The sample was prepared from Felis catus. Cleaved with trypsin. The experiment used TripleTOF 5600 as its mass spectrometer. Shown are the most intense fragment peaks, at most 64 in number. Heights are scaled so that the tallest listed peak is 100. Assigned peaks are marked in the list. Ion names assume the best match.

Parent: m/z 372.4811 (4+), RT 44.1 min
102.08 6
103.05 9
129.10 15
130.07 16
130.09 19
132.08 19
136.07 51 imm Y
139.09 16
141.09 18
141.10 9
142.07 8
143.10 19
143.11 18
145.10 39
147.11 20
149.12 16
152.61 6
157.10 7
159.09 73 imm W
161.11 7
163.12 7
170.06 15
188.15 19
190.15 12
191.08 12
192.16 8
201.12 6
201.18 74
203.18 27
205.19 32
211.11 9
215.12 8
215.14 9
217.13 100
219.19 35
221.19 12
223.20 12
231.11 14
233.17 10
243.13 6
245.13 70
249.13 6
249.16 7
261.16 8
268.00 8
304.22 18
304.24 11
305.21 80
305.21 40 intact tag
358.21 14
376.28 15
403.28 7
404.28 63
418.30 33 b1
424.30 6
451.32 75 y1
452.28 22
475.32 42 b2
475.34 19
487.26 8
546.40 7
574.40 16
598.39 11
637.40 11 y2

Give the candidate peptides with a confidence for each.
(+304.21)-LGVLYWK(+304.21)
Est. probability: 0.90
Also possible: none in contention

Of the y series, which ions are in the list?
y1 and y2.

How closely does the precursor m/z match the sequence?
Theoretical m/z 372.4865; mass error -14.5 ppm.

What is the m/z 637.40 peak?
What appears at m/z 637.40 is y2, namely the last 2 residues (WK), charge 1+.

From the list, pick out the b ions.
b1 and b2.